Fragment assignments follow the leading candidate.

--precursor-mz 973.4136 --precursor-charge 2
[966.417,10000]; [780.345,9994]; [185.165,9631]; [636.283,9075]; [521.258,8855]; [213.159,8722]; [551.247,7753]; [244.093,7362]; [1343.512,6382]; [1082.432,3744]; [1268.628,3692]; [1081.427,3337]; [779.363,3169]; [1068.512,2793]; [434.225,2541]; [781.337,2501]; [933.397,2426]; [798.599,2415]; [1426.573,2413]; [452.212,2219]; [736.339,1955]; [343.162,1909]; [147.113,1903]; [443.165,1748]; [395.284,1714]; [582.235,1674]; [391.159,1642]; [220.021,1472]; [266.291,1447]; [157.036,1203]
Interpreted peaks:
147.11  y1 +K
434.23  y4 +GTE
521.26  y5 +S
636.28  y6 +N[Deamidated]
780.35  y8 +GS
966.42  y9 +W
1081.43  y10 +D
1343.51  y12 +DM[Oxidation]
213.16  b2 +LV
1426.57  y13-CH4SO
185.17  a2
244.09  internal-DQ
343.16  internal-VDQ
391.16  internal-DQF
1082.43  y10 iso1
Candidate: LVDQFDM[Oxidation]DWGSN[Deamidated]SGTEK - very strong
Modifications: oxidation on M7 and deamidation on N12
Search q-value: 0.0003
Protein match: diguanylate cyclase (B9G79_11600, A0A1Z3N9L6)
Residues: 8-24
Protein's organism: Bdellovibrio bacteriovorus

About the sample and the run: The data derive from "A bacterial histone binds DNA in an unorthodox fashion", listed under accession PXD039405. The sample: organism: Bdellovibrio bacteriovorus; material: cells; extract: whole cell extract; method: Q Exactive, HCD, 120 min gradient. Digestion enzyme: trypsin. Fragmentation technique: HCD.